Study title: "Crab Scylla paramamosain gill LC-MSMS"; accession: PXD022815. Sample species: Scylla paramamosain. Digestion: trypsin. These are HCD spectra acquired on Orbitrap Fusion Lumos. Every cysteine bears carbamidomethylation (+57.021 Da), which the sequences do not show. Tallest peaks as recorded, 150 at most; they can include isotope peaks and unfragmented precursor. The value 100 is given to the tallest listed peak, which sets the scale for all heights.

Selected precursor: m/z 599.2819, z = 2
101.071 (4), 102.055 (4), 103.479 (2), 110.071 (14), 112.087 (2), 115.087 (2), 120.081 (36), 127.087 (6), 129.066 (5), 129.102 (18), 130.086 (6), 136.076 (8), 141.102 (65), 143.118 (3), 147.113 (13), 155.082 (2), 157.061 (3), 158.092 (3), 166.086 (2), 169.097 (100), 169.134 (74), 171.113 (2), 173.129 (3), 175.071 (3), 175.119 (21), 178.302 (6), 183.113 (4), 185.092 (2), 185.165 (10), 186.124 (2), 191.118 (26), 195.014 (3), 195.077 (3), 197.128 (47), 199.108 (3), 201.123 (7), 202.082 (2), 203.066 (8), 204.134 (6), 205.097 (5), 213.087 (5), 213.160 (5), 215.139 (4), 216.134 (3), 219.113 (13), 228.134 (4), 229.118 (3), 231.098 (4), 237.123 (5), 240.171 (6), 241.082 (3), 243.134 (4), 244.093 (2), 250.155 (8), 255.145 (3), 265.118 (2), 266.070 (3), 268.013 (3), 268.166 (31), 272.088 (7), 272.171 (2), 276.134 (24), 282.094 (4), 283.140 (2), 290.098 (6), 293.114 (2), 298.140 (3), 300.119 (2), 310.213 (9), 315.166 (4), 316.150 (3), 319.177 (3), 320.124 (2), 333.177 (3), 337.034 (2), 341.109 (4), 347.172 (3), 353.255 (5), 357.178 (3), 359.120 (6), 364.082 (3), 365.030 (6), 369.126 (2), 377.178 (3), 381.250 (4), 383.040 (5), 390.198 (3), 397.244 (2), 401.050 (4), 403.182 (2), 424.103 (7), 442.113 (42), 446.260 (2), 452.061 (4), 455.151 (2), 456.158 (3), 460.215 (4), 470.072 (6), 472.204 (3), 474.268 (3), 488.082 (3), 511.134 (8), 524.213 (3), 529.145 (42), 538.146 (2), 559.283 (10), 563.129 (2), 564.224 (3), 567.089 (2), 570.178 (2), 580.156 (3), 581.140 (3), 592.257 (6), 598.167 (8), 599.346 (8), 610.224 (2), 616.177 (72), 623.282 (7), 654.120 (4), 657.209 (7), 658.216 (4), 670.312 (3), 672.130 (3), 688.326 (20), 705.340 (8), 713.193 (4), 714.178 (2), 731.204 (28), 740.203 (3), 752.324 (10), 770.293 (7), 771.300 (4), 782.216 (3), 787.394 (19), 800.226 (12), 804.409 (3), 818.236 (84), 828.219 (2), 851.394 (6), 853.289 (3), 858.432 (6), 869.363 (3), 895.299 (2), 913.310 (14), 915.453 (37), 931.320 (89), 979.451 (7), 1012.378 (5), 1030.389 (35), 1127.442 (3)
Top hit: AFGAVEVM(+15.99)SDR
Confidence in the match: 0.90
PTMs: oxidation on M8 | Formula: C50H80N14O18S | Calculated monoisotopic mass: 1196.5496 Da | Error: -0.3 ppm | Share of listed intensity explained: 18% | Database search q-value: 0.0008 | Species: Scylla paramamosain | Measured neutral mass: 1196.549 Da | Termini: one end was not made by the enzyme | Residues the ladder does not order: A1-F2, S9-D10
What each peak is: 175.119 -> y1, 377.178 -> y3, 524.213 -> y4, 623.282 -> y5, 752.324 -> y6, 851.394 -> y7, 979.451 -> y9, 219.113 -> b2, 276.134 -> b3, 347.172 -> b4, 158.092 -> y1-NH3, 460.215 -> y4-CH4SO, 559.283 -> y5-CH4SO, 688.326 -> y6-CH4SO, 787.394 -> y7-CH4SO, 858.432 -> y8-CH4SO, 915.453 -> y9-CH4SO, 191.118 -> a2, 319.177 -> a4, 102.055 -> imm. E, 112.087 -> imm. R-NH3, 120.081 -> imm. F